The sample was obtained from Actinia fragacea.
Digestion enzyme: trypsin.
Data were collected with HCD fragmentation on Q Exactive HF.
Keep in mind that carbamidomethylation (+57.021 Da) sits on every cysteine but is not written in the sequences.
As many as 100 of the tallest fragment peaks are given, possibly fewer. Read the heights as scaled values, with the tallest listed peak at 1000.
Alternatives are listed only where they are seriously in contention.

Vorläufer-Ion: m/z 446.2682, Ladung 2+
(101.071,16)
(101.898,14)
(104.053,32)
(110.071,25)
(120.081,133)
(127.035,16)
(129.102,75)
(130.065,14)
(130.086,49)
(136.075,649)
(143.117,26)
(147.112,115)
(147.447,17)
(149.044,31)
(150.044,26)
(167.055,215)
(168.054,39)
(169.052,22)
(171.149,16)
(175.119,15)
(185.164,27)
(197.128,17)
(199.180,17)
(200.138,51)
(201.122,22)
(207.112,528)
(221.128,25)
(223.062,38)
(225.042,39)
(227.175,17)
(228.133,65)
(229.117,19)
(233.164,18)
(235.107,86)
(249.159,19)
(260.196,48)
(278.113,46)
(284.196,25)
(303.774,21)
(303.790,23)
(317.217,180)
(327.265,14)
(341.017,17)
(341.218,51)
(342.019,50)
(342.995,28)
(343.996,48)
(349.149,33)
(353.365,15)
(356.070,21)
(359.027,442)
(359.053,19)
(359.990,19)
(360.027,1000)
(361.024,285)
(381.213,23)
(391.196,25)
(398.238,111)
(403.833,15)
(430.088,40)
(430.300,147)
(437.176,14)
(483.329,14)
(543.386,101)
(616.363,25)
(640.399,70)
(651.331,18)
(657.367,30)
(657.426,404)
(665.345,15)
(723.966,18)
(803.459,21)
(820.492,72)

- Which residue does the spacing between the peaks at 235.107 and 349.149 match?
  The gap amounts to 114.042; the matching residue is asparagine (N) at residue mass 114.043.

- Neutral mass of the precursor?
  Multiplying (m/z − 1.00728) by 2 gives a neutral mass of 890.522 Da.

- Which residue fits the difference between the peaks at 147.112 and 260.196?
  The peaks are 113.084 apart, matching leucine or isoleucine (L/I) with residue mass 113.084.

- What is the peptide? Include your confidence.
  1) AYNLLGIK, 0.99

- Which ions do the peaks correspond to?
  129.102  y1-H2O
130.086  y1-NH3
136.075  imm Y
147.112  y1
199.180  internal-LL-CO
200.138  internal-NL-CO
207.112  a2
227.175  internal-LL
228.133  internal-NL
235.107  b2
260.196  y2
278.113  internal-YN
284.196  internal-LLG
317.217  y3
341.218  internal-NLL
349.149  b3
391.196  internal-YNL
398.238  internal-NLLG
430.300  y4
543.386  y5
640.399  y6-NH3
657.426  y6
803.459  y7-NH3
820.492  y7

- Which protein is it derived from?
  Immunoglobulin superfamily member 10-like (LOC116302848, A0A6P8INL5, Actinia tenebrosa), residues 558 to 565.